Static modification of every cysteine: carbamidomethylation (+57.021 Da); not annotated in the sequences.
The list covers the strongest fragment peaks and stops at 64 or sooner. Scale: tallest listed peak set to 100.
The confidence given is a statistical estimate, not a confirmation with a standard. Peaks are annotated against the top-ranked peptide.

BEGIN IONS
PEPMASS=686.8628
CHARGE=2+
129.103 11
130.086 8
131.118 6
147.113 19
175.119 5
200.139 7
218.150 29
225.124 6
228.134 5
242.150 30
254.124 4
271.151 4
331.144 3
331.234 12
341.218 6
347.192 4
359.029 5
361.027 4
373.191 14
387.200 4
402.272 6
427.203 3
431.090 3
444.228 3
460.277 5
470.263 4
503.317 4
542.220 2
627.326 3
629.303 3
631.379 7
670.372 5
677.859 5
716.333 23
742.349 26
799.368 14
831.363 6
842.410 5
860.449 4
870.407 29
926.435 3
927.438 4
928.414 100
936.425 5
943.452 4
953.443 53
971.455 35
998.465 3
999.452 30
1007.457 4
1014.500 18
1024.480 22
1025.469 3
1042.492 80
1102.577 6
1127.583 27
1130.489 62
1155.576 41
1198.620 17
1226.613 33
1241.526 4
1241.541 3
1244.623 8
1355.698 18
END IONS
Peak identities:
- y1 +K, 147.113
- y2 +A, 218.150
- y3 +L, 331.234
- y4 +A, 402.272
- y5 +T, 503.317
- y7 +GA, 631.379
- y9 +ND, 860.449
- y11 +LE, 1102.577
- b2 +NR, 271.151
- b5 +LEN, 627.326
- b6 +D, 742.349
- b7 +G, 799.368
- b8 +A, 870.407
- b9 +T, 971.455
- b10 +A, 1042.492
- b11 +L, 1155.576
- b12 +A, 1226.613
- y1-H2O, 129.103
- y1-NH3, 130.086
- y2-H2O, 200.139
- b2-NH3, 254.124
- b9-H2O, 953.443
- b10-H2O, 1024.480
- b10-NH3, 1025.469
- a8, 842.410
- a10, 1014.500
- a11, 1127.583
- a12, 1198.620
- precursor-H2O++, 677.859
Top hit: NRLENDGATALAK, almost certain, 99%
PTMs: none | Formula: C56H97N19O21 | Backbone bonds with an ion: 10 of 12 | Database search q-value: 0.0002 | Protein: Ran GTPase-activating protein 1 isoform X1 (LOC113491648, A0A7E5V8A8) | Protein positions: 181-193 | Order not fixed by the main ion series: N1-R2, L3-E4

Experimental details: The study's record names Spodoptera frugiperda and Trichoplusia ni. Sample details: strain: High Five; material: cells; extract: tryptic peptides, high pH reversed-phase prefractionated; method: MaxQuant Andromeda peak list, HCD FTMS. Proteins were cut into peptides with trypsin. Where isotope peaks gave a fragment's charge, it was converted to its singly charged m/z.